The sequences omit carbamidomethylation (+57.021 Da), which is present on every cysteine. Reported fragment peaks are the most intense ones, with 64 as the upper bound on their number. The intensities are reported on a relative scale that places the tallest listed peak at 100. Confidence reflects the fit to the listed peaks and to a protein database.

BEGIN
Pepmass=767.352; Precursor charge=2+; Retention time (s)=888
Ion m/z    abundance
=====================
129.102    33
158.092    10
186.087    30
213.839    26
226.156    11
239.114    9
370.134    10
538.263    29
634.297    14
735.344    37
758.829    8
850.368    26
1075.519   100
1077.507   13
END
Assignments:
- 634.30: y5
- 735.34: y6
- 850.37: y7
- 1075.52: y9
- 538.26: y9++
- 186.09: b2
- 370.13: b4-H2O
- 158.09: a2
- 226.16: internal-PK
Proposed sequence: NADSAPKDTPTTCR
Estimated probability: 0.90
Lower-ranked matches: none
Molecular formula: C60H100N20O25S
Share of listed intensity explained: 75%
Cleavages seen: 5 of 13
Taxon: Dreissena polymorpha
Observed mass: 1532.689 Da
Order taken from the database: N1-A2, D3-A5, P6-K7, P10-R14

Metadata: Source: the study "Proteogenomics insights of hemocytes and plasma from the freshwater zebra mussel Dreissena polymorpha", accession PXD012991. Derived from Dreissena polymorpha. Digestion was done with trypsin. These spectra were measured on Q Exactive.